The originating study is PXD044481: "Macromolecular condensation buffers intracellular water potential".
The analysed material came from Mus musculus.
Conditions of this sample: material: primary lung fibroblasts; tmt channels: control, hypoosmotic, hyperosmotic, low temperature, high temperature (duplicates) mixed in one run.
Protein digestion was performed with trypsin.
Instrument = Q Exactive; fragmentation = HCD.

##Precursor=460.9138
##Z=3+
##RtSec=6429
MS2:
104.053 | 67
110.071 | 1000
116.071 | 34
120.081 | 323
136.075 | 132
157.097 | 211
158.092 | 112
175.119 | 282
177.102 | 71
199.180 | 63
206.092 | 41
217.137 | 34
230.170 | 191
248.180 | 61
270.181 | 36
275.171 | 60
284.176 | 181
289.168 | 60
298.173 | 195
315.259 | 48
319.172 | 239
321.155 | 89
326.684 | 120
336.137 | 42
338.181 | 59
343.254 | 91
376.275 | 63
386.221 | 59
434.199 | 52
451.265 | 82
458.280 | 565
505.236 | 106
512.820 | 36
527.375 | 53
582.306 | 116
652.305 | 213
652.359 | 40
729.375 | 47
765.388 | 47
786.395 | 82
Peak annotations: 175.119 y1, 338.181 y2, 451.265 y3, 582.306 y4, 729.375 y5, 786.395 y6, 343.254 b1, 458.280 b2, 298.173 b3++, 652.359 b4, 326.684 b4++, 158.092 y1-NH3, 321.155 y2-NH3, 289.168 b3-H2O++, 315.259 a1, 336.137 internal GFM, 104.053 imm M, 110.071 imm H, 120.081 imm F, 136.075 imm Y, 230.170 cleaved tag
Rank 1: [TMT6plex]-LDHGFMLYR
Chance of being right: 0.99
PTMs: a TMT 6/10/11-plex tag on the N-terminus | Elemental formula: C61[13C]4H98N15[15N]O15S | Theoretical neutral mass: 1379.7223 Da | Error: -2.0 ppm | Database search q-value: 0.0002 | Source protein: Beta-galactosidase-1-like protein (Glb1l, Q8VC60) | Organism: Mus musculus | Neutral mass: 1379.720 Da | Stretches of unproven order: none